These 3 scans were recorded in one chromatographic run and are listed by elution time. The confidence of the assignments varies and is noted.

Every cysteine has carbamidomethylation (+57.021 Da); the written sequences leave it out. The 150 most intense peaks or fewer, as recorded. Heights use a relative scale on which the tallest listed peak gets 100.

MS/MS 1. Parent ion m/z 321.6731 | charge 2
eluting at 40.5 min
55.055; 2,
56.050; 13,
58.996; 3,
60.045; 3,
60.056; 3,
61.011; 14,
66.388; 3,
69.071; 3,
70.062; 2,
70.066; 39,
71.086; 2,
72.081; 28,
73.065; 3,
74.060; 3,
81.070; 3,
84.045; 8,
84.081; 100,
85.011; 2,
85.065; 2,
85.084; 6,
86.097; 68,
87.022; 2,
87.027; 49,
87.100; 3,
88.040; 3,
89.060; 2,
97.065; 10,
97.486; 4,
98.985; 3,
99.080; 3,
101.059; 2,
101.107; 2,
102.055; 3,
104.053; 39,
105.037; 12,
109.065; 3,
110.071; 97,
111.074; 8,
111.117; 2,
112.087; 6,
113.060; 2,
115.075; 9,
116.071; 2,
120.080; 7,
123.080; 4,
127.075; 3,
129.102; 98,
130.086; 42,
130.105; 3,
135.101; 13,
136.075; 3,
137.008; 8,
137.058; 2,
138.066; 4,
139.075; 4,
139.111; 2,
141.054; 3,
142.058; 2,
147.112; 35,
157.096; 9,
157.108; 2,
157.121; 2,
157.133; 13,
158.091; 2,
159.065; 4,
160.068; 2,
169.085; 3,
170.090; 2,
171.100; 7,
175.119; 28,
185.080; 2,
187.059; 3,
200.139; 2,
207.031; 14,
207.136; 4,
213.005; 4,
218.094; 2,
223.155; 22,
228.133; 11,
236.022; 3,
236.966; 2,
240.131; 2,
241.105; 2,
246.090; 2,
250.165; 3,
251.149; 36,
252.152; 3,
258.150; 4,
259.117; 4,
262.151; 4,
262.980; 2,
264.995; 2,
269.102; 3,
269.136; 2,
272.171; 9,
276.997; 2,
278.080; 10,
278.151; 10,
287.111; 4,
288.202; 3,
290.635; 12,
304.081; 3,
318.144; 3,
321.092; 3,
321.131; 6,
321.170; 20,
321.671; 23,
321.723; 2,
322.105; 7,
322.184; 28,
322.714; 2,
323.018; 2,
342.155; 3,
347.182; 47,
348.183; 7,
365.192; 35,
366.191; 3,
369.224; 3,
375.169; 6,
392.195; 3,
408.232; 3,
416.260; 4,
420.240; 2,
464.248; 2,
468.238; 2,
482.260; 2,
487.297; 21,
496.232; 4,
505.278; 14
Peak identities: -
Interpretation: unidentified
Precursor neutral mass: 641.332 Da

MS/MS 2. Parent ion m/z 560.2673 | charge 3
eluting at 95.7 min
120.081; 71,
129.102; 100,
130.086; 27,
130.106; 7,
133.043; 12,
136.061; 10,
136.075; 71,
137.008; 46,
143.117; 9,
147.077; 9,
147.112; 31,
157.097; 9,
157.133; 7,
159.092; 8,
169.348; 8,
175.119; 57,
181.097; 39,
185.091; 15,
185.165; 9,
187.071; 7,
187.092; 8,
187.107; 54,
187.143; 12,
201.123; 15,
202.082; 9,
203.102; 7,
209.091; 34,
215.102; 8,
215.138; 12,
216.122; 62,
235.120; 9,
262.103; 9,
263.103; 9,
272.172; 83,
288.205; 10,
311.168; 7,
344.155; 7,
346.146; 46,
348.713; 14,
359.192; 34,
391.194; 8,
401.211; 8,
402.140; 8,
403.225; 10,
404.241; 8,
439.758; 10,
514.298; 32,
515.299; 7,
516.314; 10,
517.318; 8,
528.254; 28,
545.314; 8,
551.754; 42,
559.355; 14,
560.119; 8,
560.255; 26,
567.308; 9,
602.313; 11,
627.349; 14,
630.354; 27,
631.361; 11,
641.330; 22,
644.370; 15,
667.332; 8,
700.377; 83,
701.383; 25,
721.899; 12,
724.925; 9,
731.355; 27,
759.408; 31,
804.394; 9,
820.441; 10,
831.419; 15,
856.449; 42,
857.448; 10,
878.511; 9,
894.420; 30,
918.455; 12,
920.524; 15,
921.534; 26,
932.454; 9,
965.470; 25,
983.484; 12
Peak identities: -
Interpretation: unknown
Precursor neutral mass: 1677.780 Da

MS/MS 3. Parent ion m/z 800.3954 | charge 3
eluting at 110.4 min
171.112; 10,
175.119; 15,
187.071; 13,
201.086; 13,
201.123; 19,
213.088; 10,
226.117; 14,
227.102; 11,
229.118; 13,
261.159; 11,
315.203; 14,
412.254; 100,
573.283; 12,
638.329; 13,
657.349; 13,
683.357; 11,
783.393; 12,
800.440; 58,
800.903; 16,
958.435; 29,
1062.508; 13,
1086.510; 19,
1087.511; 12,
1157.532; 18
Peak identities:
y3 +PAK	315.203
y4 +P	412.254
y7 +ASS	657.349
y10 +GED	958.435
y12 +GA	1086.510
y13 +A	1157.532
b2 +EV	229.118
b8-H2O	783.393
a2	201.123
internal VA	171.112
internal GE	187.071
internal EA	201.086
y12 iso1	1087.511
Interpretation: EVTEAATVVAAAEAGAGEDASSPPAK
Posterior probability: 90%
Mass error: +6.0 ppm; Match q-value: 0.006; Organism: Macaca mulatta; Precursor neutral mass: 2398.164 Da

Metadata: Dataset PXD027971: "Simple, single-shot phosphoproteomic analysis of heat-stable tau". Organisms in this study: Macaca mulatta and Rattus norvegicus. Sample conditions: material: dorsolateral prefrontal cortex; time: 28.6 years of age; age group: aged; extract: heat-stable fraction, total lysate (unenriched). enzyme=trypsin. Instrument | Q Exactive.